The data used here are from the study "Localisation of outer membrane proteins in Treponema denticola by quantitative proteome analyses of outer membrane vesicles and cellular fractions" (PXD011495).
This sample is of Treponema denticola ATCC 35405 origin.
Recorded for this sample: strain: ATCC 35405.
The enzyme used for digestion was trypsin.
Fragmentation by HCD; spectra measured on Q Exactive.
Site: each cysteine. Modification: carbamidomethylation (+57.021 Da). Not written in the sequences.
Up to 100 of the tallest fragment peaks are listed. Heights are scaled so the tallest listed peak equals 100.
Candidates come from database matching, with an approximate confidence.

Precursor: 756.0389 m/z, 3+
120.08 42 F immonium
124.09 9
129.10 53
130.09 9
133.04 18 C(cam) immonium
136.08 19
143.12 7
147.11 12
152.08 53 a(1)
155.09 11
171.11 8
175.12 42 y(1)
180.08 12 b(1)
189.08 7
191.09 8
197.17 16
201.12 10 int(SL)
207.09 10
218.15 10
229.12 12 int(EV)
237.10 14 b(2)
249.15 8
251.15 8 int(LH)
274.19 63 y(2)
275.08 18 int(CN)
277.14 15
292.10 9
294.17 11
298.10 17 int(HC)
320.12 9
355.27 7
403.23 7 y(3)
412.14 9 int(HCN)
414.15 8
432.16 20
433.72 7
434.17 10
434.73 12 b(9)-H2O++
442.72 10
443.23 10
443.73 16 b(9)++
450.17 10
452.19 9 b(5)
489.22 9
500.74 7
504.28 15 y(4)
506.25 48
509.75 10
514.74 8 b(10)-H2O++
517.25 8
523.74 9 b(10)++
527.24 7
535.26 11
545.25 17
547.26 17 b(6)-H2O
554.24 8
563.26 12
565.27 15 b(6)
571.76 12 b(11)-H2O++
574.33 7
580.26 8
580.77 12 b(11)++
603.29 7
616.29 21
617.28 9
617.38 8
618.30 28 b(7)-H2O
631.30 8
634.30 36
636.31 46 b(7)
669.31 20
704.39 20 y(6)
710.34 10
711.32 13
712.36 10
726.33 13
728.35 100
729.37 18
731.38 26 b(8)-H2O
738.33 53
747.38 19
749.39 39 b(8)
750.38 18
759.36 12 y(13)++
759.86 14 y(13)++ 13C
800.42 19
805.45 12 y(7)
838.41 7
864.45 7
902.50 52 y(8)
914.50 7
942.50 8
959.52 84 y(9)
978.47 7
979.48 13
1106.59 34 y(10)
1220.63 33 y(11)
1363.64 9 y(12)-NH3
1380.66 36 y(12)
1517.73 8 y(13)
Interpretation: [+42.0106]-HGGGTIALHCNFGPTSLTEVR
Probability correct: 85%
Competing matches: none found
Modifications: acetylation on the N-terminus | Elemental formula: C97H152N30O31S | Calculated monoisotopic mass: 2265.0960 Da | Precursor error: -0.5 ppm | Bond coverage: 17 of 20 | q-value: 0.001 | Species: Treponema denticola | Neutral mass: 2265.095 Da